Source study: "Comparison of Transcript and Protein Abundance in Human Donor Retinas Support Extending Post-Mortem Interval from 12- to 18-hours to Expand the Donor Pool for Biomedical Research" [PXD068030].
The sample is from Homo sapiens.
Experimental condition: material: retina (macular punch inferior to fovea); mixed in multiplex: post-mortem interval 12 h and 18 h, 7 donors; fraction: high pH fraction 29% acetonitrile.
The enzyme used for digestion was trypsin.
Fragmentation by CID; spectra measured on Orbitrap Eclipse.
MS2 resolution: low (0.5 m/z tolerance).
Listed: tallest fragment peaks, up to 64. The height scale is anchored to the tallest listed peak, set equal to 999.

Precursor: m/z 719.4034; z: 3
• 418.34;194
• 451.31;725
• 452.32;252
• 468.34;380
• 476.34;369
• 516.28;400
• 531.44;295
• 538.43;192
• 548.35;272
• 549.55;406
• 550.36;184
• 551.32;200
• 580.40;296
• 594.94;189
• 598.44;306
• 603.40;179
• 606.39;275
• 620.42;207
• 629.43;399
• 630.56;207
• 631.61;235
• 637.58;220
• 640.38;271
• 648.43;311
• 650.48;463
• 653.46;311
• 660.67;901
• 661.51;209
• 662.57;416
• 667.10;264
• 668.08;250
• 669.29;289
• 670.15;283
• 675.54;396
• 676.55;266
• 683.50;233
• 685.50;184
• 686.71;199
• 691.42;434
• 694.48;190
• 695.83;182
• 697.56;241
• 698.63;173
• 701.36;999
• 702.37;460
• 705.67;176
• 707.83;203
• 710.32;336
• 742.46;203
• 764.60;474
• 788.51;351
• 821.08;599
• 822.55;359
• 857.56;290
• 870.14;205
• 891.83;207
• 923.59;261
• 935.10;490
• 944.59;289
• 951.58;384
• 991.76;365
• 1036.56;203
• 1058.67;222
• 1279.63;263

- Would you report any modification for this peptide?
  Yes, this peptide has a TMTpro tag on the N-terminus.

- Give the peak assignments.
  516.28 y4 | 629.43 y5 +I | 742.46 y6 +I | 857.56 y7 +D | 944.59 y8 +S | 1058.67 y9 +N | 603.40 y10++ +F | 870.14 y14++ | 418.34 b1 +[TMTpro]-I | 531.44 b2 +I | 694.48 b3 +Y | 822.55 b4 +Q | 951.58 b5 +E | 650.48 b8++ +FNS | 707.83 b9++ +D | 764.60 b10++ +I | 821.08 b11++ +I | 935.10 b13++ +DI | 991.76 b14++ +L | 923.59 a5 | 630.56 y5 isotope

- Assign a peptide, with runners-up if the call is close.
  [TMTpro]-IIYQEFNSDIIDILR (99%)